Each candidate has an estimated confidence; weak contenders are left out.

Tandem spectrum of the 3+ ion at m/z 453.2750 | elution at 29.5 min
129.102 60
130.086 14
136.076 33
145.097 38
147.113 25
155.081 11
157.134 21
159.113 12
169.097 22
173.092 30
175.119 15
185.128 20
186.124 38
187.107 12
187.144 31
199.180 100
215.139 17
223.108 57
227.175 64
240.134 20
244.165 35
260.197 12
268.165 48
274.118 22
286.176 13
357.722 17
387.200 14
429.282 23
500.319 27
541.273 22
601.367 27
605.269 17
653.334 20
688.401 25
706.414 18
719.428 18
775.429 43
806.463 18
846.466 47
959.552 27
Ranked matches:
  ATLILASSTAK[Carbamidomethyl]PK	0.90
Formula: C60H108N16O19
Theoretical neutral mass: 1356.7977 Da
Precursor mass error: +4.0 ppm
Explained intensity: 44%
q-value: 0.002
Order not fixed by the main ion series: A1-T2
Peak assignments:
- y(1)-H2O, 129.102
- y(1)-NH3, 130.086
- a(2), 145.097
- y(1), 147.113
- b(2)-H2O, 155.081
- b(2), 173.092
- y(2), 244.165
- b(3)-H2O, 268.165
- b(3), 286.176
- y(3), 429.282
- y(4), 500.319
- y(5), 601.367
- y(6), 688.401
- y(7), 775.429
- y(8), 846.466
- y(9), 959.552

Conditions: The material is from Saccharomyces cerevisiae. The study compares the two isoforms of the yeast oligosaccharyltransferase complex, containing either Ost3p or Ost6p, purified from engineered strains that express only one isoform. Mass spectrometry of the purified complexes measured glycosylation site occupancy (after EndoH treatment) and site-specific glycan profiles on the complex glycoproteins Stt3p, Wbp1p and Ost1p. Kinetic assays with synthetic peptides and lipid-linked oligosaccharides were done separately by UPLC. Sample conditions: strain: BY4742 derivative; material: purified oligosaccharyltransferase complex; genotype: OST3 complex only (ost6 deletion, OST3 overexpression, OST4-1D4 tag); extract: tryptic peptides, EndoH deglycosylated. Peptides were generated by digestion with trypsin. Instrument used: Q Exactive. Fragmentation used: HCD.